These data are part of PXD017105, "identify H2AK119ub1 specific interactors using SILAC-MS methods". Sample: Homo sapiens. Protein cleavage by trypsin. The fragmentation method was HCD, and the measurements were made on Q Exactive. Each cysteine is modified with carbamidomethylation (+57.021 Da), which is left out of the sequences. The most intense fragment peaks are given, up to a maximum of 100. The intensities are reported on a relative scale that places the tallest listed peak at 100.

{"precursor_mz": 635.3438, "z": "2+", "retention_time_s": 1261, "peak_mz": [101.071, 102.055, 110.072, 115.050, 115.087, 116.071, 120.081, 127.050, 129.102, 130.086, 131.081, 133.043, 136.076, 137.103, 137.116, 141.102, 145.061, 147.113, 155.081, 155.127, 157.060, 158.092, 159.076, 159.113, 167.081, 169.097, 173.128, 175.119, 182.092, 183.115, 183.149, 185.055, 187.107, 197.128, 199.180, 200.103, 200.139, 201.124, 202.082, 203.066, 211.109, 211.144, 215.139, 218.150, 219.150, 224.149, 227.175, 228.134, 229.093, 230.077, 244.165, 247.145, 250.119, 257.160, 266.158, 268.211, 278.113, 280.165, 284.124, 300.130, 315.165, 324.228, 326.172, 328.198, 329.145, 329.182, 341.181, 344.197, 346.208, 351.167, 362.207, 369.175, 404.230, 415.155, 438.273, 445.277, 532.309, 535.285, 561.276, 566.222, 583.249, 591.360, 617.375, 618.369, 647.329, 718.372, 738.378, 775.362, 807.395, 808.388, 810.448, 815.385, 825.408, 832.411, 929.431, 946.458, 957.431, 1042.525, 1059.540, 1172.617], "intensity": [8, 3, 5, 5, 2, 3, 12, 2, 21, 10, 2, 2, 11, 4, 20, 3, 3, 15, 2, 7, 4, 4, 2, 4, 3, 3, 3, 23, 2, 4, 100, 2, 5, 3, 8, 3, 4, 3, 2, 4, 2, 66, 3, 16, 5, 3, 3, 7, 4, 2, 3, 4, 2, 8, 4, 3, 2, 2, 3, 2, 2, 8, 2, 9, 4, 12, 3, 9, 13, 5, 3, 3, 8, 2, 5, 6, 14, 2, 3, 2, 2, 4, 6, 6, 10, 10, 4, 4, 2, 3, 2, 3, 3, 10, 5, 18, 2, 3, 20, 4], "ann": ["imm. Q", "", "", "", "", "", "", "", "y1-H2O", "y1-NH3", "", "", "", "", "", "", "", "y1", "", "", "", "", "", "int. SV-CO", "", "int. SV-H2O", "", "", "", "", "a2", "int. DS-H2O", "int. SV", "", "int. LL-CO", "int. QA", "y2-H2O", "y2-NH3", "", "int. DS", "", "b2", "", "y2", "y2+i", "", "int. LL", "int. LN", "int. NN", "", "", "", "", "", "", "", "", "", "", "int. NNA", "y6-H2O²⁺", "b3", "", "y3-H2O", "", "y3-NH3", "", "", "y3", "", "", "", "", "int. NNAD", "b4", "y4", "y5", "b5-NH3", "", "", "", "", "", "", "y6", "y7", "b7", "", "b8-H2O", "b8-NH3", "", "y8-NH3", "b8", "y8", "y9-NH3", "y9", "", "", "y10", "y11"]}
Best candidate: PLLNNADSVQAK 99%
Calculated monoisotopic mass: 1268.6725 Da
Error: +0.5 ppm
Explained intensity: 65%
Cleavages seen: 11 of 11
Order not shown by the fragments: none